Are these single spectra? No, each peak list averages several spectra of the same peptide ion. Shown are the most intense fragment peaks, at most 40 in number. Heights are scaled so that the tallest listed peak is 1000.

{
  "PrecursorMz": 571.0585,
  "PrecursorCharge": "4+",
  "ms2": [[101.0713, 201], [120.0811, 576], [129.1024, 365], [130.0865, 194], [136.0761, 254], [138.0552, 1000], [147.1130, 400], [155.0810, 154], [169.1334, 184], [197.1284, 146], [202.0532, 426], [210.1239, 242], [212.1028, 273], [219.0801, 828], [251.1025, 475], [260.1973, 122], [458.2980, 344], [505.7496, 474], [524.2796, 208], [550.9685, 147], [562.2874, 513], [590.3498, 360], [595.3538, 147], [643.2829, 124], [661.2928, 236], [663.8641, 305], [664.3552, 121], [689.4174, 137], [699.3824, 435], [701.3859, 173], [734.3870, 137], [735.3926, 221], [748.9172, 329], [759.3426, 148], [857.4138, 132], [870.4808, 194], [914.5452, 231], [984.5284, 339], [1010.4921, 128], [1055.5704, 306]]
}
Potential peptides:
#1 PEALRAM(+15.99)VAGTLANFQHPTLK, almost certain
Modifications: oxidation on M7; Theoretical neutral mass: 2280.2049 Da; Bond coverage: 10 of 20; From protein: Iron-sulfur cluster carrier protein (mrp, P0AF08); Residues whose order the peaks leave open: P1-M7, G10-L12, F15-Q16, P18-T19
Interpreted peaks:
ion	m/z
imm(Q)	101.0713
imm(F)	120.0811
y1-H2O	129.1024
y1-NH3	130.0865
y1	147.1130
y2	260.1973
y4	458.2980
y5	595.3538
y12^2+	663.8641
y12^2+ isotope	664.3552
y13^2+	699.3824
y14^2+	748.9172
y7	870.4808
y8	984.5284
y9	1055.5704

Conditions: The sample originates from Escherichia coli. MS/MS fragmentation: HCD.